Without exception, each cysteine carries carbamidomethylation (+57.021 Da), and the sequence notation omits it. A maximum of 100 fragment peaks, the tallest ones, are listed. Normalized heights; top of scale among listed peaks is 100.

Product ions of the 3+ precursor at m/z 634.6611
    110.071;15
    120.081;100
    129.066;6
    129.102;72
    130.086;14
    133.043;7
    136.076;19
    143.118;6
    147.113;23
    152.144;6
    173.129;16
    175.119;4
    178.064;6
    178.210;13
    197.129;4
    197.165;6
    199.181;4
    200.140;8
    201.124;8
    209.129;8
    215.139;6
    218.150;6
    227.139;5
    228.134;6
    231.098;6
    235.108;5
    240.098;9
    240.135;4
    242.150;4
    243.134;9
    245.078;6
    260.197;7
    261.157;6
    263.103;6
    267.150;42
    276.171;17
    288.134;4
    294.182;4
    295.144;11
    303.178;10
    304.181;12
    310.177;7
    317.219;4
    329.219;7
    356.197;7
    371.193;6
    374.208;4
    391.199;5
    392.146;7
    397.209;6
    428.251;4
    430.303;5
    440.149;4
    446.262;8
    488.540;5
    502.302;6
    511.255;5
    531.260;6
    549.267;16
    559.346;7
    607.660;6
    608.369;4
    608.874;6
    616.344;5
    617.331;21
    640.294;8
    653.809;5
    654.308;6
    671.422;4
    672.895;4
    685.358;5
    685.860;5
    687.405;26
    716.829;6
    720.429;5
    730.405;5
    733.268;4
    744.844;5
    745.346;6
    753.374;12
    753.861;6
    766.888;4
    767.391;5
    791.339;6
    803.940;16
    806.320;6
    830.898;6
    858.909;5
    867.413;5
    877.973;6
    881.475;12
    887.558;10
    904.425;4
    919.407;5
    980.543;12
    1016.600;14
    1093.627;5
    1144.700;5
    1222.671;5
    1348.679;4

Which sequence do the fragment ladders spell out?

The precursor ion (m/z 634.6611, charge 3+) has a neutral mass of 1900.961 Da.

Take water plus a proton (19.018) as the start and read the y series from the C-terminus:
y1 147.113: +128.095 = K
y2 310.177: +163.064 = Y
y3 397.209: +87.032 = S
y4 511.255: +114.046 = N
y5 640.294: +129.039 = E
y6 753.374: +113.080 = L/I
y7 881.475: +128.101 = K
y8 980.543: +99.068 = V
y9 1093.627: +113.084 = L/I
y10 1222.671: +129.044 = E
What remains between the final y ion and the whole peptide (MH+)? 679.30 = an unresolved gap

Combined: <679.30>ELVKLENSYK. These steps give only the mass of each gap. Each L may be isoleucine.

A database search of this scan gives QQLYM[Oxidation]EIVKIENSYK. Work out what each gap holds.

679.30: QQLYM[Oxidation], 679.300 by calculation
Whole peptide: calculated 1900.960 Da, measured 1900.961.

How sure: 0.99
Peak identities: 147.113 y1, 310.177 y2, 397.209 y3, 511.255 y4, 640.294 y5, 753.374 y6, 881.475 y7, 980.543 y8, 1093.627 y9, 1222.671 y10, 685.358 y11^2, 766.888 y12^2, 129.102 y1-H2O, 130.086 y1-NH3, 240.098 b2-NH3, 745.346 b6-CH4SO, 791.339 b6-H2O, 904.425 b7-H2O, 136.076 imm Y, 685.860 y11^2 13C, 767.391 y12^2 13C